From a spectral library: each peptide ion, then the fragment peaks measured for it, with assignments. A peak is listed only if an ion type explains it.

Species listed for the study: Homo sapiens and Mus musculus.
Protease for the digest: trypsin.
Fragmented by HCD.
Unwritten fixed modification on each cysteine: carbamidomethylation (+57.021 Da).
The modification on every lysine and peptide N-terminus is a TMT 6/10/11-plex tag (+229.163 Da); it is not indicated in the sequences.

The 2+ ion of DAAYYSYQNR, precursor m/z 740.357
136.075 0.63 (immonium Y)
175.118 0.53 (y1)
230.169 1.00 (tag ion)
272.133 0.25 (y2-17)
345.195 0.91 (b1)
388.238 0.27 (a2)
416.231 0.52 (b2)
487.269 0.71 (b3)
622.334 0.22 (a4)
650.330 0.65 (b4)
813.394 0.36 (b5)
830.380 0.17 (y6)
831.387 0.18 (y6+i)
900.425 0.27 (b6)
1064.479 0.17 (y8)
1135.508 0.29 (y9)
How sure: 0.99

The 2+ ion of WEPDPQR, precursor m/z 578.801
158.092 0.03 (y1-17)
175.119 0.28 (y1)
226.118 0.06 (internal-PQ)
230.170 0.26 (tag ion)
286.151 0.02 (y2-17)
382.219 0.04 (y3-18)
383.204 0.10 (y3-17)
388.254 0.05 (a1)
400.230 1.00 (y3)
416.250 0.12 (b1)
517.297 0.05 (a2)
545.292 0.21 (b2)
612.310 0.05 (y5)
642.344 0.02 (b3)
741.354 0.02 (y6)
757.371 0.51 (b4)
982.488 0.02 (b6)
How sure: 0.99

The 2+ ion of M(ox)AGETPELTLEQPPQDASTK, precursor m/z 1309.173
227.102 0.07 (internal-PE)
230.169 0.48 (tag ion)
376.275 0.19 (y1)
377.204 0.07 (b1)
384.243 0.10 (b2-64)
438.197 0.15 (internal-PPQD)
477.322 0.15 (y2)
509.235 0.06 (internal-PPQDA)
564.356 0.17 (y3)
570.308 0.40 (b4-64)
634.309 0.15 (b4)
635.393 0.43 (y4)
671.357 0.39 (b5-64)
735.354 0.15 (b5)
750.418 0.11 (y5)
897.451 0.19 (b7-64)
961.444 0.07 (b7)
975.526 0.21 (y7)
1010.533 0.14 (b8-64)
1054.565 0.08 (y8-18)
1072.583 1.00 (y8)
1111.575 0.12 (b9-64)
1183.620 0.15 (y9-17)
1353.702 0.12 (b11-64)
How sure: 0.99

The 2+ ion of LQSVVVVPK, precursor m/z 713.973
230.170 0.62 (tag ion)
315.259 0.15 (a1)
343.255 0.25 (b1)
376.276 0.23 (y1)
471.314 0.19 (b2)
473.329 1.00 (y2)
558.346 0.22 (b3)
572.396 0.19 (y3)
657.413 0.22 (b4)
671.465 0.10 (y4)
756.483 0.40 (b5)
770.533 0.10 (y5)
855.553 0.42 (b6)
954.618 0.31 (b7)
How sure: 0.99

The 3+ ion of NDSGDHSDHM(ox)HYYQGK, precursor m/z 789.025
110.071 0.40 (immonium H)
230.170 1.00 (tag ion)
433.295 0.73 (y2)
459.242 0.39 (b2)
512.765 0.30 (y6(2+))
561.357 0.48 (y3)
597.749 0.47 (b9(2+))
718.320 0.73 (b5)
724.418 0.99 (y4)
887.477 0.73 (y5)
1024.550 0.37 (y6)
1057.446 0.33 (b8)
How sure: 0.99